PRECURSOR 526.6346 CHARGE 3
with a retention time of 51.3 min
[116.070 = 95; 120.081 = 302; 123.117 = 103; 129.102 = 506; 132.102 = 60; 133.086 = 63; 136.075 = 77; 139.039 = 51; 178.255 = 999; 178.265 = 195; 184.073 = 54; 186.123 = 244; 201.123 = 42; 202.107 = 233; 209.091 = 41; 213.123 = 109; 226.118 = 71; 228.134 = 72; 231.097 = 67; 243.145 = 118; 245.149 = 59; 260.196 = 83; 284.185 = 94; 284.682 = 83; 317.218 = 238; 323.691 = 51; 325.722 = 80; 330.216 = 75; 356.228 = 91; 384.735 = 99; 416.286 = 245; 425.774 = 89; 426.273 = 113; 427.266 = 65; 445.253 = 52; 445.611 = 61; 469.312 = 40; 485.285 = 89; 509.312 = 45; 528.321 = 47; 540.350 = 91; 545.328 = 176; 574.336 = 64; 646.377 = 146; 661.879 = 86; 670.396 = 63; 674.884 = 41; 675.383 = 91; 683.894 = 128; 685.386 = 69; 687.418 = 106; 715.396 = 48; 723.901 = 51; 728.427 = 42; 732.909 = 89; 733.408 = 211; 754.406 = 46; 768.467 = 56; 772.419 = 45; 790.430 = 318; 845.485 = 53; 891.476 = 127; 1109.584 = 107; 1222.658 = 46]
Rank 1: INKIAFTGSTEVGKL
Posterior probability: 99%
Modified residues: none
Error: -0.3 ppm
Intensity explained: 38%
Cleavages seen: 14 of 14
From protein: Retinaldehyde dehydrogenase 3 (ALDH1A3, P47895)
Order taken from the database: none
Peak labels: imm F = 120.081, y1 = 132.102, b2 = 228.134, y2 = 260.196, y3 = 317.218, y6(2+) = 323.691, b3 = 356.228, y4 = 416.286, internal NKIA = 427.266, b4 = 469.312, b5 = 540.350, y5 = 545.328, y6 = 646.377, b6-17 = 670.396, b6 = 687.418, y7-18 = 715.396, b14(2+) = 723.901, y14(2+) = 732.909, y7 = 733.408, y8-18 = 772.419, y8 = 790.430, b8 = 845.485, y9 = 891.476, y11 = 1109.584, y12 = 1222.658

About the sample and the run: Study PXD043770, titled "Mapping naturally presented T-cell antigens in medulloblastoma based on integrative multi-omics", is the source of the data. The sample was prepared from Homo sapiens. Experimental condition: material: brain tumor tissue; clinical group: medulloblastoma; extract: HLA class II immunoprecipitation (Tü39 and L243). Data were acquired on peptides that had not been treated with a protease. Acquisition details: instrument Orbitrap Fusion Lumos, fragmentation HCD.